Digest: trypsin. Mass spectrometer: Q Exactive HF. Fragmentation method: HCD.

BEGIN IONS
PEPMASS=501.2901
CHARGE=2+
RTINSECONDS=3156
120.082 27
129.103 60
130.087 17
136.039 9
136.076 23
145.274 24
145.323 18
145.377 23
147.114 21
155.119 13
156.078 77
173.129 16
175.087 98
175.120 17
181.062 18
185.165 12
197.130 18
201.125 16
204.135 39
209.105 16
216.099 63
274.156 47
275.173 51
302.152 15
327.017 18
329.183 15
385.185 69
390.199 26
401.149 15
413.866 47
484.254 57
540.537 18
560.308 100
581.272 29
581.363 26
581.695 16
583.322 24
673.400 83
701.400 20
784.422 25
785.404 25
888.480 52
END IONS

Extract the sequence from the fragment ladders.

Precursor record: m/z 501.2901 | charge 2+ | neutral mass 1000.566 Da.

y series, reading in from the C-terminus, initial value water plus a proton (19.018):
y1 147.114: +128.096 = K
y2 204.135: +57.021 = G
y3 275.173: +71.038 = A
y4 390.199: +115.026 = D
y6 560.308: +170.109 = possibly A + V, or G + L/I (order not shown)
y7 673.400: +113.092 = L/I
y9 888.480: +215.080 = possibly N + T, or Q + S (order not shown)
From the last y ion up to MH+: 113.09 = L/I

In the b series, reading runs from the N-terminus and begins at a proton (1.007):
b2 201.125: +200.118 = possibly L/I + S, or T + V (order not shown)
b3 329.183: +128.058 = Q

Between the cleavages of b 201.125 and y 888.480, by the precursor mass: 87.02 = S

That gives LSQL(170.109 Da)DAGK; these steps do not settle the rest. Any L could be I.

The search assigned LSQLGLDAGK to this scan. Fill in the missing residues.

Gap 170.109 -> GL (170.106)
Its calculated mass is 1000.555 Da, and the precursor gives 1000.566.

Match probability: 99%
Ions assigned: 129.103 (y1-H2O+), 130.087 (y1-NH3+), 147.114 (y1+), 173.129 (a2+), 201.125 (b2+), 204.135 (y2+), 275.173 (y3+), 329.183 (b3+), 390.199 (y4+), 560.308 (y6+), 673.400 (y7+), 784.422 (y8-NH3+), 888.480 (y9+)